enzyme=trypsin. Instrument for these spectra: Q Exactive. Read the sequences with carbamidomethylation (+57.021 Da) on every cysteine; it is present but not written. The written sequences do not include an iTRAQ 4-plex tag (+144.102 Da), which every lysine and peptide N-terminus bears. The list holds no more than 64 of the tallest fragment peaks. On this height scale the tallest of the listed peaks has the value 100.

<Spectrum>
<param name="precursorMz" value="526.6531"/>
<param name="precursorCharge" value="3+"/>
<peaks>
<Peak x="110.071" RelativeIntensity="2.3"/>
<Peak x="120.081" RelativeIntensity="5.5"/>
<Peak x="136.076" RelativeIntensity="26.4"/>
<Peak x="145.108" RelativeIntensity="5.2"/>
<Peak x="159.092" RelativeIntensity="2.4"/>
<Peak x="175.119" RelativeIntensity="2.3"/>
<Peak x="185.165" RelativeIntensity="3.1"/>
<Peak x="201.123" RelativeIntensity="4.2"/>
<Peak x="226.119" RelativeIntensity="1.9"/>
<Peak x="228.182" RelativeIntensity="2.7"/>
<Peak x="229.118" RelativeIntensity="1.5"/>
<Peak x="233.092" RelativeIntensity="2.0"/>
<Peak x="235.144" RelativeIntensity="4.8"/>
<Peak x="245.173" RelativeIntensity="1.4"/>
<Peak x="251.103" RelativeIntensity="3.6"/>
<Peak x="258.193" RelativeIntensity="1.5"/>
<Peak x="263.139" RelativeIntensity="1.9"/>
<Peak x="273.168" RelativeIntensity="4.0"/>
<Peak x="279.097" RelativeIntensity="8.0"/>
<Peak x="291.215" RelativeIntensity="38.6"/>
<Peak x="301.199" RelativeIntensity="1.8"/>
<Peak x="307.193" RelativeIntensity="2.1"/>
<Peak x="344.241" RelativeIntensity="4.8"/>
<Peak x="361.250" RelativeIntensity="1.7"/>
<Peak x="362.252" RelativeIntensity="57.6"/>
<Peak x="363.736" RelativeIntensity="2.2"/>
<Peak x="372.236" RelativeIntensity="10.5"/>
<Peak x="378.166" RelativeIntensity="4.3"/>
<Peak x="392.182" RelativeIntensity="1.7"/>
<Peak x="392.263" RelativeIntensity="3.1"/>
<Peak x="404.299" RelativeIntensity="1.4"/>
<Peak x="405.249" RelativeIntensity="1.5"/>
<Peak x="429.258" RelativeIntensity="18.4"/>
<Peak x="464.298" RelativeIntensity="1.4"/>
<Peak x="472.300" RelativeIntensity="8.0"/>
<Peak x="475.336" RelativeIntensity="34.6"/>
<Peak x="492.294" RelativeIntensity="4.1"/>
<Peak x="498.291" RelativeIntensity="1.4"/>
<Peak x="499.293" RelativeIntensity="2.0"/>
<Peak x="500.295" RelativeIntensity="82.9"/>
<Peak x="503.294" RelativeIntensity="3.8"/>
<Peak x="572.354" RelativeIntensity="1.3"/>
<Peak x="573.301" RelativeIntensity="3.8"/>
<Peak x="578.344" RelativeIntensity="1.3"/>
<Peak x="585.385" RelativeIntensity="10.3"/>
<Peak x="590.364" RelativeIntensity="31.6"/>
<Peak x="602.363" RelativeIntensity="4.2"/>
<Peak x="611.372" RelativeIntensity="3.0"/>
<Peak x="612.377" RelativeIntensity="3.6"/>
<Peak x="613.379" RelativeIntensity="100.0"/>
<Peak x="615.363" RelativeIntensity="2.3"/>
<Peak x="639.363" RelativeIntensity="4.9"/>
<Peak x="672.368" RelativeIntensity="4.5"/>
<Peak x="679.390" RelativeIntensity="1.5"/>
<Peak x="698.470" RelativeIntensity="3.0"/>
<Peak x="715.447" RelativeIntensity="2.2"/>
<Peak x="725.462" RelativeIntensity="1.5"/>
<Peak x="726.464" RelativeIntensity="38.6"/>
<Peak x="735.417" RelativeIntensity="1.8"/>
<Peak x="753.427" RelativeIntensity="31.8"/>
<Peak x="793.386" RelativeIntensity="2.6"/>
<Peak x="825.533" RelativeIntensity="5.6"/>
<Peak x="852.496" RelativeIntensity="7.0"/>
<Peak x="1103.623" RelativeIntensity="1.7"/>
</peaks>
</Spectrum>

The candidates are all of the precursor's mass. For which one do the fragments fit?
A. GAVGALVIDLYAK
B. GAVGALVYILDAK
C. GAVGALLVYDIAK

C, namely GAVGALLVYDIAK.

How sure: 0.99
Interpreted peaks: 136.076 -> imm Y; 145.108 -> tag ion; 201.123 -> int. DI-CO; 229.118 -> int. DI; 235.144 -> int. VY-CO; 245.173 -> a2; 251.103 -> int. YD-CO; 263.139 -> int. VY; 273.168 -> b2; 279.097 -> int. YD; 291.215 -> y1; 344.241 -> a3; 362.252 -> y2; 372.236 -> b3; 378.166 -> int. VYD; 392.182 -> int. YDI; 429.258 -> b4; 472.300 -> a5; 475.336 -> y3; 500.295 -> b5; 572.354 -> y4-H2O; 585.385 -> a6; 590.364 -> y4; 613.379 -> b6; 698.470 -> a7; 726.464 -> b7; 735.417 -> y5-H2O; 753.427 -> y5; 825.533 -> b8; 852.496 -> y6; 1103.623 -> b10